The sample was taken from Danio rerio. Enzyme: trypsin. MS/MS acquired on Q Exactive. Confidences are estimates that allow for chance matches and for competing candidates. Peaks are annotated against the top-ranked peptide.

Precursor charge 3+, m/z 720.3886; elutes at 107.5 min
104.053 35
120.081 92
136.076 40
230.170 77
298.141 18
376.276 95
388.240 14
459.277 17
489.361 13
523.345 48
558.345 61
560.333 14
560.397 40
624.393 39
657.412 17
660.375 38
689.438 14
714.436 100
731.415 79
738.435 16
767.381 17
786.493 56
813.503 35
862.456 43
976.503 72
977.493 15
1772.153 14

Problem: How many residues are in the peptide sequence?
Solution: The peptide has 15 residues.

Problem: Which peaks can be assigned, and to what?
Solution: 376.276 y1 | 523.345 y2 | 624.393 y3 | 738.435 y4 | 660.375 b4 | 731.415 b5 | 862.456 b6 | 976.503 b7 | 104.053 M immonium | 120.081 F immonium | 230.170 tag ion

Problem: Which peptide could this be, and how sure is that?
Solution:
1) (+229.16)-SLETAMNFVAQNTFK(+229.16), probability 99%

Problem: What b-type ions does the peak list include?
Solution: b4, b5, b6 and b7.

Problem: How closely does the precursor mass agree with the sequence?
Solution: We calculate m/z 720.3906, so the error is -2.7 ppm.